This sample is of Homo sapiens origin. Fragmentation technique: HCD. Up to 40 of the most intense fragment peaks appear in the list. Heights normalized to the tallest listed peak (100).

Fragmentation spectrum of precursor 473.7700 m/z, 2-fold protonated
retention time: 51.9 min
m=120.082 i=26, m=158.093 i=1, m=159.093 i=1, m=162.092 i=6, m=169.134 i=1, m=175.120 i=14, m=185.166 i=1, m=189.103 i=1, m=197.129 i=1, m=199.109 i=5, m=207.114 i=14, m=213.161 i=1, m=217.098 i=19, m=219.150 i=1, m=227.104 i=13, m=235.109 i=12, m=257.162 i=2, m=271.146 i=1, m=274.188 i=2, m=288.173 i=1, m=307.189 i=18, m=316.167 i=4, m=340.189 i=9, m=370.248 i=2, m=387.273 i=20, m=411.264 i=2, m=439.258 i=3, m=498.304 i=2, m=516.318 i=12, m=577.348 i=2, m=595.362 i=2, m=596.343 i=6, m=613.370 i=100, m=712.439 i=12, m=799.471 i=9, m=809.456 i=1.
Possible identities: {"FSVPEIVR": 0.90}
Modifications: none
Chemical formula: C44H71N11O12
Theoretical neutral mass: 945.5284 Da
Cleavages seen: 7 of 7
Source protein: Exocyst complex component 3 (EXOC3, O60645)
Residues: 120-127
Order not fixed by the main ion series: none
Fragment ions:
175.120	y1
274.188	y2
387.273	y3
516.318	y4
613.370	y5
307.189	y5(2+)
712.439	y6
799.471	y7
235.109	b2
158.093	y1-17
257.162	y2-17
370.248	y3-17
498.304	y4-18
595.362	y5-18
596.343	y5-17
217.098	b2-18
316.167	b3-18
207.114	a2
169.134	internal-VP-28
185.166	internal-IV-28
197.129	internal-VP
199.109	internal-PE-28
213.161	internal-IV
227.104	internal-PE
340.189	internal-PEI
439.258	internal-VPEI
120.082	imm. F